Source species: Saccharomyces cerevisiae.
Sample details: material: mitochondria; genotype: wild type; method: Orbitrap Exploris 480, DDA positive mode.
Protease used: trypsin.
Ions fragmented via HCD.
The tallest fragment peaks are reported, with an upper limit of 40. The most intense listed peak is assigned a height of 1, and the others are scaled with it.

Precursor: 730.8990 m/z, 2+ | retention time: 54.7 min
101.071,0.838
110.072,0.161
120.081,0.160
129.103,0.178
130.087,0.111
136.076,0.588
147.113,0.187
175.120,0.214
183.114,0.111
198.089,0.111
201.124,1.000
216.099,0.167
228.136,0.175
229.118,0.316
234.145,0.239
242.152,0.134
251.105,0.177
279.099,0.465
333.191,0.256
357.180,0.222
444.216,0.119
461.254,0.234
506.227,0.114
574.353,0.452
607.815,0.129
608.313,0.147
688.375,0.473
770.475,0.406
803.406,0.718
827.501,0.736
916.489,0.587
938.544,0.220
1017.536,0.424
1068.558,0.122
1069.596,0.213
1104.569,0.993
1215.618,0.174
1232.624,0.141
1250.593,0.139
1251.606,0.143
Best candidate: YDLNQGPVGGLLSK
Chance of being right: 90%
Chemical formula: C65H105N17O21; Theoretical neutral mass: 1459.7671 Da; Precursor error: +11.2 ppm; Matched intensity: 41%; Bond coverage: 8 of 13; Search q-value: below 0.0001; Source protein: Cytochrome c mitochondrial import factor CYC2 (CYC2, P38909); Position in protein: 341-354; Taxon: Saccharomyces cerevisiae; Precursor neutral mass: 1459.783 Da; Residues whose order the peaks leave open: Y1-D2, P7-V8, G9-L12
What each peak is:
101.071,0.838 <imm. Q>
110.072,0.161 <?>
120.081,0.160 <?>
129.103,0.178 <y(1)-H2O>
130.087,0.111 <y(1)-NH3>
136.076,0.588 <imm. Y>
147.113,0.187 <y(1)>
175.120,0.214 <?>
183.114,0.111 <?>
198.089,0.111 <?>
201.124,1.000 <?>
216.099,0.167 <?>
228.136,0.175 <int(GGL)>
229.118,0.316 <?>
234.145,0.239 <y(2)>
242.152,0.134 <?>
251.105,0.177 <a(2)>
279.099,0.465 <b(2)>
333.191,0.256 <?>
357.180,0.222 <?>
444.216,0.119 <?>
461.254,0.234 <?>
506.227,0.114 <b(4)>
574.353,0.452 <y(6)>
607.815,0.129 <?>
608.313,0.147 <?>
688.375,0.473 <?>
770.475,0.406 <y(8)>
803.406,0.718 <?>
827.501,0.736 <y(9)>
916.489,0.587 <?>
938.544,0.220 <y(10)-NH3>
1017.536,0.424 <?>
1068.558,0.122 <?>
1069.596,0.213 <y(11)>
1104.569,0.993 <?>
1215.618,0.174 <?>
1232.624,0.141 <?>
1250.593,0.139 <?>
1251.606,0.143 <?>